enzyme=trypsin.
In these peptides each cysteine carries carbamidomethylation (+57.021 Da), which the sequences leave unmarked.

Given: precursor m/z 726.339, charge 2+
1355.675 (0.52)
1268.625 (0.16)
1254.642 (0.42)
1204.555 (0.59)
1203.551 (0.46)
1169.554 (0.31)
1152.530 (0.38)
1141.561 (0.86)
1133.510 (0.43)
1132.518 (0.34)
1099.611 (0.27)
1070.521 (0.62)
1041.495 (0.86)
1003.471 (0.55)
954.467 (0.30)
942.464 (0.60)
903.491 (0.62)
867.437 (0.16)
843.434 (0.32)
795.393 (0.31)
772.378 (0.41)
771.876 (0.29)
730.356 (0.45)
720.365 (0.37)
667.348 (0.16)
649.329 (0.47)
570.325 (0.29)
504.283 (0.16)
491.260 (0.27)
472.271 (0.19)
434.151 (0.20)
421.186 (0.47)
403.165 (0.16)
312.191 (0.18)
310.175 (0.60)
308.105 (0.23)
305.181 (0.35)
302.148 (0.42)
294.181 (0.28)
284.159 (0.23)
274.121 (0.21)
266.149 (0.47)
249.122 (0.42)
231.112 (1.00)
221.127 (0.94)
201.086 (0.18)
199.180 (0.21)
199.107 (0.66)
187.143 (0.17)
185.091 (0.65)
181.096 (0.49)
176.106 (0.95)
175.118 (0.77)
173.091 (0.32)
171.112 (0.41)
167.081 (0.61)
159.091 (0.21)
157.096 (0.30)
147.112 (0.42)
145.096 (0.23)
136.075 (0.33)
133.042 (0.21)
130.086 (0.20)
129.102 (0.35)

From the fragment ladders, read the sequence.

Converting the precursor at m/z 726.339 (2+) to neutral mass gives 1450.663 Da.

Here is the y series, read from the C-terminus and starting from water plus a proton (19.018):
y1 147.112: +128.094 = K
y2 310.175: +163.063 = Y
y4 570.325: +260.150 = possibly F + L/I (order not shown)
y5 730.356: +160.031 = C(+57.02)
y6 843.434: +113.078 = L/I
y7 1003.471: +160.037 = C(+57.02)
y8 1132.518: +129.047 = E
y9 1203.551: +71.033 = A
Intact peptide (MH+) less the final y ion: 248.12 = possibly F + T (order not shown)

Sequence with mass gaps: <248.12>AECLC<260.150>YK. Any L could be I.

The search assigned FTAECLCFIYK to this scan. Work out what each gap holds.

The gap of 248.12 is FT, calculated 248.116.
The gap of 260.150 is FI, calculated 260.152.
The peptide's calculated mass is 1450.662 Da.

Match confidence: 99%
Peaks accounted for:
231.112: b2-H2O
221.127: a2
310.175: y2
1204.555: y9 iso1
1003.471: y7
421.186: int LCF
1203.551: y9
730.356: y5
302.148: b3-H2O
147.112: y1
249.122: b2
129.102: y1-H2O
1132.518: y8
136.075: immonium Y
843.434: y6
570.325: y4
133.042: immonium C(cam)
130.086: y1-NH3
434.151: int CLC
403.165: int ECL